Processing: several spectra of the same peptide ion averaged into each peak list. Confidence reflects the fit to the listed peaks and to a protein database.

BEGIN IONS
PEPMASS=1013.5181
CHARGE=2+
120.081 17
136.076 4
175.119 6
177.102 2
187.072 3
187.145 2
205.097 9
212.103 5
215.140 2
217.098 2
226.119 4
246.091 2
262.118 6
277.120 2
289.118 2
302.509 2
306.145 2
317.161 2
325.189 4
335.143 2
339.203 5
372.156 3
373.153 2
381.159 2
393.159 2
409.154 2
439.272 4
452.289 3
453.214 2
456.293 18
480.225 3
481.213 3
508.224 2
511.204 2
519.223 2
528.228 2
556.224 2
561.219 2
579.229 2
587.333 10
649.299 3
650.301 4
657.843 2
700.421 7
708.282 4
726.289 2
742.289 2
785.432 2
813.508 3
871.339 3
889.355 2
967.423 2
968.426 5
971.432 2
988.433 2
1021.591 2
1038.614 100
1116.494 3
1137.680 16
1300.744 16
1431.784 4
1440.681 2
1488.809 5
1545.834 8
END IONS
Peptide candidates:
#1 FGEFGGMYVPQILMPALR (confident)
Modifications: none
Molecular formula: C95H144N22O23S2
Monoisotopic mass: 2025.0216 Da
Protein: Tryptophan synthase beta chain (trpB, P0A879)
Protein positions: 9-26
Protein's organism: Escherichia coli
Interpreted peaks: {"120.081": "F immonium", "136.076": "Y immonium", "175.119": "y1+", "177.102": "a2+", "187.072": "GE internal", "205.097": "b2+", "226.119": "PQ internal", "246.091": "GGM internal", "262.118": "FGG internal", "277.120": "EF internal", "306.145": "a3+", "325.189": "VPQ internal", "339.203": "PQI internal", "393.159": "FGGM internal", "409.154": "GGMY internal", "439.272": "y4-NH3+", "452.289": "PQIL internal", "453.214": "a4+", "456.293": "y4+", "481.213": "b4+", "587.333": "y5+", "700.421": "y6+", "708.282": "b7-H2O+", "726.289": "b7+", "813.508": "y7+", "871.339": "b8-H2O+", "889.355": "b8+", "988.433": "b9+", "1021.591": "y9-NH3+", "1038.614": "y9+", "1137.680": "y10+", "1300.744": "y11+", "1431.784": "y12+", "1488.809": "y13+", "1545.834": "y14+"}

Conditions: Organism of origin: Escherichia coli. Fragmented using HCD.